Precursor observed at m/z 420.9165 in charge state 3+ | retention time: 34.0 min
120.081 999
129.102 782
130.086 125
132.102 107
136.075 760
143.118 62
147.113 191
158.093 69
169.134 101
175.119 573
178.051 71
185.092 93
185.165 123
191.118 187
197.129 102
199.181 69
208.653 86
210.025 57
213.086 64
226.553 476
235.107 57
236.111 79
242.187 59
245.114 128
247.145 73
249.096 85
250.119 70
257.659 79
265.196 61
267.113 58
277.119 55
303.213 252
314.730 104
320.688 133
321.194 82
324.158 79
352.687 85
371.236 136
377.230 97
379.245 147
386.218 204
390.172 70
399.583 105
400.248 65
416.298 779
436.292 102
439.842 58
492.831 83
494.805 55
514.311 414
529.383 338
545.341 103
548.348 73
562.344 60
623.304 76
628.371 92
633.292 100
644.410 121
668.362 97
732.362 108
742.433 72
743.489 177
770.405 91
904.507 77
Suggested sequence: M[+15.9949]ELKDVILKR (confidence 99%)
PTMs: oxidation on M1
Matched intensity: 31%
Backbone bonds with an ion: 8 of 9
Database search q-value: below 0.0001
Protein match: Nitroreductase (Ferpe_0638, H9UB74)
Position in protein: 1-10
Protein's organism: Fervidobacterium pennivorans
Neutral mass: 1259.728 Da
Stretches of unproven order: M1-E2
Interpreted peaks:
158.093	y_1-NH3
175.119	y_1
208.653	y_3 2+
213.086	b_2-CH4SO
265.196	y_4 2+
303.213	y_2
314.730	y_5 2+
390.172	b_3
399.583	precursor-CH4SO 3+
416.298	y_3
436.292	y_7 2+
492.831	y_8 2+
529.383	y_4
548.348	y_9-H2O 2+
633.292	b_5
668.362	b_6-CH4SO
732.362	b_6
743.489	y_6

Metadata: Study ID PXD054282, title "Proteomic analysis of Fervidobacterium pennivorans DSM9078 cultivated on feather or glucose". organism=Fervidobacterium pennivorans DSM 9078. Sample details: strain: DSM 9078; genome: CP003260. Peptides were produced with trypsin as the protease. The mass spectrometer used for acquisition was Orbitrap Exploris 480.